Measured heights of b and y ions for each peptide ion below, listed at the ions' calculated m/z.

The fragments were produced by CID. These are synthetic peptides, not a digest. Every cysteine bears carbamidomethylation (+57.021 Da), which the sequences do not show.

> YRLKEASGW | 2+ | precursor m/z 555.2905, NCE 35
262.119 58% [y2]
281.179 4% [b4++]
320.172 41% [b2]
339.166 1% [y6++]
345.700 6% [b5++]
349.151 18% [y3]
420.188 12% [y4]
433.256 19% [b3]
453.246 47% [b8++]
473.759 6% [y8++]
549.230 1% [y5]
561.351 99% [b4]
677.325 11% [y6]
690.393 61% [b5]
761.430 100% [b6]
790.409 32% [y7]
848.462 43% [b7]
905.484 61% [b8]
946.510 1% [y8]

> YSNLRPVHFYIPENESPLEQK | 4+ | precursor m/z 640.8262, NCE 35
251.103 1% [b2]
259.153 1% [y4++]
275.171 4% [y2]
307.679 23% [y5++]
317.669 1% [b5++]
323.175 1% [b8+++]
351.195 13% [y6++]
365.146 1% [b3]
404.214 2% [y3]
415.716 1% [y7++]
415.730 1% [b7++]
472.738 7% [y8++]
478.230 1% [b4]
484.259 5% [b8++]
496.598 1% [b12+++]
517.298 5% [y4]
537.259 1% [y9++]
557.793 6% [b9++]
577.618 16% [y14+++]
577.626 16% [b14+++]
585.786 4% [y10++]
610.640 1% [y15+++]
614.351 81% [y5]
620.641 100% [b15+++]
634.331 2% [b5]
649.651 9% [b16+++]
682.002 2% [b17+++]
695.867 57% [b11++]
701.383 42% [y6]
719.697 4% [b18+++]
731.383 1% [b6]
732.720 1% [y18+++]
762.711 9% [b19+++]
797.393 1% [y13++]
799.745 3% [y20+++]
805.397 5% [b20+++]
808.915 58% [b13++]
830.425 6% [y7]
830.452 6% [b7]
865.923 37% [y14++]
865.936 37% [b14++]
930.457 39% [b15++]
944.468 3% [y8]
967.511 2% [b8]
973.973 23% [b16++]
1073.511 1% [y9]
1114.579 1% [b9]
1277.643 1% [b10]
1390.727 1% [b11]

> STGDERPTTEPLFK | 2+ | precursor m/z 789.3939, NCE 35
246.108 1% [b3]
294.181 17% [y2]
361.135 1% [b4]
372.170 1% [b7++]
407.265 2% [y3]
418.232 1% [y7++]
422.693 1% [b8++]
466.758 1% [y8++]
473.217 1% [b9++]
490.178 1% [b5]
504.318 48% [y4]
537.739 3% [b10++]
544.809 8% [y9++]
586.265 8% [b11++]
609.330 100% [y10++]
633.361 5% [y5]
642.807 6% [b12++]
646.279 12% [b6]
666.843 2% [y11++]
695.354 7% [y12++]
716.341 11% [b13++]
734.408 3% [y6]
743.332 1% [b7]
745.878 3% [y13++]
835.456 1% [y7]
844.380 3% [b8]
932.509 17% [y8]
945.427 4% [b9]
1074.470 76% [b10]
1088.610 4% [y9]
1171.523 2% [b11]
1217.652 2% [y10]
1284.607 31% [b12]
1332.679 1% [y11]
1389.701 1% [y12]
1431.675 17% [b13]
1490.749 1% [y13]

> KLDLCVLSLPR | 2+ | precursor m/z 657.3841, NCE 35
242.186 7% [b2]
272.172 24% [y2]
293.190 1% [y5++]
315.668 1% [b5++]
357.213 24% [b3]
365.202 1% [b6++]
385.256 18% [y3]
465.260 1% [b8++]
470.297 13% [b4]
472.288 53% [y4]
479.281 1% [y8++]
570.328 1% [b10++]
585.372 61% [y5]
593.337 2% [y10++]
630.328 10% [b5]
684.440 41% [y6]
729.396 19% [b6]
842.480 22% [b7]
844.471 90% [y7]
929.512 12% [b8]
957.555 71% [y8]
1042.597 26% [b9]
1072.582 100% [y9]
1139.649 2% [b10]
1185.666 57% [y10]